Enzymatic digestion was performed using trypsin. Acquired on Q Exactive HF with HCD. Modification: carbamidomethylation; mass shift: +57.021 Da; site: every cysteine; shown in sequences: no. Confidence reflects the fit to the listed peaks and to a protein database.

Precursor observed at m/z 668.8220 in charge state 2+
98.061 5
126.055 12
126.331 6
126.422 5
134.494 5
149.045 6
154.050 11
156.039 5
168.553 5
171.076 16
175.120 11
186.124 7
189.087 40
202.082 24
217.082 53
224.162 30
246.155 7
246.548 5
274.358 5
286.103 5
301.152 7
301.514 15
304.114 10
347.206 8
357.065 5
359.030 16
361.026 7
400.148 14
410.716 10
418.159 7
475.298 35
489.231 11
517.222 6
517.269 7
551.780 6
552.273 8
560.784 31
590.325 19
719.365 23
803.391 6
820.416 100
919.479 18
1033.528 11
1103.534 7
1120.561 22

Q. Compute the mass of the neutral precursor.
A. By the relation M = (m/z − 1.00728) × 2, M is 1335.629 Da.

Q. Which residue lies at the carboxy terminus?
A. The residue is arginine (R).

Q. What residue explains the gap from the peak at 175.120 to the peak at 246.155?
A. A residue mass of 71.037, that of alanine (A), matches the observed gap of 71.035.

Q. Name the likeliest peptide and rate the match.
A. {"SESNVTEDKTAR": "99%"}

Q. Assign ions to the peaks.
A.
y1: 175.12
a2: 189.09
int SN: 202.08
b2: 217.08
y2: 246.16
b3-18: 286.10
int SNV: 301.15
b3: 304.11
y3: 347.21
b4-18: 400.15
y7^2: 410.72
b4: 418.16
y4: 475.30
a5: 489.23
b5: 517.22
y9^2: 517.27
y10-18^2: 551.78
y10-17^2: 552.27
y10^2: 560.78
y5: 590.33
y6: 719.37
y7-17: 803.39
y7: 820.42
y8: 919.48
y9: 1033.53
y10-17: 1103.53
y10: 1120.56

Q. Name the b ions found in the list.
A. b2, b3, b4 and b5.